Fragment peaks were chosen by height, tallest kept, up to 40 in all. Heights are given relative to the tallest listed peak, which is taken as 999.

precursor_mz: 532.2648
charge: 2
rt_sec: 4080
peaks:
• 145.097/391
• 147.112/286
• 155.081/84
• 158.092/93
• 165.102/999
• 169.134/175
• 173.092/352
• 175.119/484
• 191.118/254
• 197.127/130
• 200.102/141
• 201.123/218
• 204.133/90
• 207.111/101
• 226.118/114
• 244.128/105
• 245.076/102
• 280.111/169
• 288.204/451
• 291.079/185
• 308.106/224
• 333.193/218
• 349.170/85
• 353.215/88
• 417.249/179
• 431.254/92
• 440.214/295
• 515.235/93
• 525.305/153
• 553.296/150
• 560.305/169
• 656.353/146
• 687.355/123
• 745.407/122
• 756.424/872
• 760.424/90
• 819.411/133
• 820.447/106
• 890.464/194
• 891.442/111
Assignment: FC(+57.02)PVENIGK
Estimated probability: 99%
Mods: carbamidomethylation on C2; Calculated mass: 1062.5168 Da; Precursor mass error: -1.7 ppm; Intensity explained: 27%; Bonds covered: 5 of 8; Source protein: Mitochondrial-processing peptidase subunit alpha (Pmpca, P20069); Protein positions: 223-231; Taxon: Rattus norvegicus; Neutral mass: 1062.515 Da; Order taken from the database: F1-C2, P3-V4, N6-I7
Peak annotations:
147.11	y1 +K
204.13	y2 +G
431.25	y4 +NI
560.31	y5 +E
756.42	y7 +PV
308.11	b2 +FC(+57.02)
280.11	a2
440.21	internal-PVEN
553.30	internal-PVENI

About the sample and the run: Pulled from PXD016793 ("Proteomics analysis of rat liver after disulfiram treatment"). The origin of the sample is Rattus norvegicus. Sample conditions: strain: Sprague-Dawley; material: liver; treatment: none (standard diet alone); dose: 0 mg/kg body weight; medium: standard diet; time: 12 weeks. The protease here was trypsin. Precursors were fragmented using HCD; instrument: Q Exactive.